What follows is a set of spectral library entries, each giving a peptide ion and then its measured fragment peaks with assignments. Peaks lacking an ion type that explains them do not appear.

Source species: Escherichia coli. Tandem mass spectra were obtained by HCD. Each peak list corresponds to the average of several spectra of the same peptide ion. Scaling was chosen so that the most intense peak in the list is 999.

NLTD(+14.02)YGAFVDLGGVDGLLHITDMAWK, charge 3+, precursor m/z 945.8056
* 200.140/999 "a2"
* 228.135/445 "b2"
* 229.119/142 "int. DL"
* 312.156/166 "b3-NH3"
* 329.184/103 "b3"
* 333.193/205 "y2"
* 343.162/107 "int. DLGG"
* 535.273/164 "y4"
* 751.347/196 "y6"
* 806.911/109 "y15²⁺"
* 863.451/128 "y16²⁺"
* 864.431/172 "y7"
* 970.505/97 "y18²⁺"
* 1001.494/281 "y8"
* 1108.059/131 "y21²⁺"
* 1114.576/155 "y9"
* 1284.679/257 "y11"
* 1304.625/124 "y24²⁺"
* 1399.721/257 "y12"
* 1555.792/153 "y14"
* 1612.820/416 "y15"
* 1725.885/132 "y16"
* 1840.913/90 "y17"
Confidence: confident

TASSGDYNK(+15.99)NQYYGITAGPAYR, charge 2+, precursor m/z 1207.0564
* 175.119/367 "y1"
* 338.180/146 "y2"
* 347.119/109 "int. SSGD"
* 501.192/103 "b6-H2O"
* 506.272/326 "y4"
* 563.293/635 "y5"
* 634.328/381 "y6"
* 735.378/999 "y7"
* 848.469/99 "y8"
* 905.487/826 "y9"
* 940.409/129 "b9"
* 1068.546/775 "y10"
* 1112.495/127 "y20-NH3²⁺"
* 1121.003/123 "y20²⁺"
* 1198.053/613 "parent-H2O²⁺"
* 1231.611/557 "y11"
* 1342.650/95 "y12-NH3"
* 1359.672/373 "y12"
* 1473.711/817 "y13"
* 1731.840/112 "y15"
* 1732.817/100 "y15 13C"
Confidence: confident